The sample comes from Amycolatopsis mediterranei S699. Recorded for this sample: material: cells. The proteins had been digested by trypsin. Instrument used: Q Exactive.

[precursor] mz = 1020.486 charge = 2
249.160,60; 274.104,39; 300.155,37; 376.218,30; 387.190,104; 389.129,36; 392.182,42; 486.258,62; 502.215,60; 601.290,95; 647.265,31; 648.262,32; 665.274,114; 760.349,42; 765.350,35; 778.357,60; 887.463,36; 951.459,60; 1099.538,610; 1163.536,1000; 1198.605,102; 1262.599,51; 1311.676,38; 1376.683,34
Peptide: YLDSGELVPDSVTNEM(ox)VR
Probability correct: 0.90
Mods: oxidation on M16; Elemental formula: C86H138N22O33S; Intensity explained: 87%; Bond coverage: 7 of 17; Residues the ladder does not order: Y1-D3, S4-E6, P9-D10, S11-V12, N14-R18
What each peak is: 249.160: a2, 274.104: internal SGE, 300.155: internal GEL, 387.190: internal SGEL, 389.129: internal DSGE, 392.182: b3, 647.265: b6-H2O, 665.274: b6, 760.349: b7-H2O, 765.350: y6, 778.357: b7, 951.459: y8, 1099.538: y10-CH4SO, 1163.536: y10, 1198.605: y11-CH4SO, 1262.599: y11, 1376.683: b13